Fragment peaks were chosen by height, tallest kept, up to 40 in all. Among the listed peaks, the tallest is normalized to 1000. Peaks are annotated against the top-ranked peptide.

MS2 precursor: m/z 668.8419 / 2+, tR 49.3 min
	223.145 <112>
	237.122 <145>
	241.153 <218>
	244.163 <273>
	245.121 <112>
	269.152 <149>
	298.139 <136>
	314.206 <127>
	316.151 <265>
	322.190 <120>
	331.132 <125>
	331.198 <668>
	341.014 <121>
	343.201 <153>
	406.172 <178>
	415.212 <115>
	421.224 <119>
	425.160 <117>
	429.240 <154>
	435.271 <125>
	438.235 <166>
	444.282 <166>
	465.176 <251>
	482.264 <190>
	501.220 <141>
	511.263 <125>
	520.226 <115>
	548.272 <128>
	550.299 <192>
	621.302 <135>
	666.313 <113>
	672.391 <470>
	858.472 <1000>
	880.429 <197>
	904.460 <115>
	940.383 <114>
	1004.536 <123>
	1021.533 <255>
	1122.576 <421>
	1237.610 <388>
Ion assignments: {"y2 +PK": 244.16, "y3 +S": 331.20, "y4 +L": 444.28, "y6 +DL": 672.39, "y7 +W": 858.47, "y8 +Y": 1021.53, "y8++": 511.26, "y9 +T": 1122.58, "y10 +D": 1237.61, "b3 +VDT": 316.15, "y7-NH3++": 421.22, "b3-H2O": 298.14, "internal LLS": 314.21, "internal YWD": 465.18}
Best hit: VDTYWDLLSPK - very high, 99%
PTMs: none
Formula: C63H93N13O19
Monoisotopic mass: 1335.6711 Da
Precursor mass error: -1.4 ppm
Matched intensity: 56%
Bond coverage: 8 of 10
Neutral mass: 1335.669 Da
Stretches of unproven order: D6-L7, P10-K11

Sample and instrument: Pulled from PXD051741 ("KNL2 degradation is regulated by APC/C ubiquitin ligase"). The sample was sourced from Arabidopsis thaliana. The sample: extract: IgG bead affinity purification, in-gel tryptic digest. Enzymatic digestion was performed using trypsin. The mass spectrometer was maXis.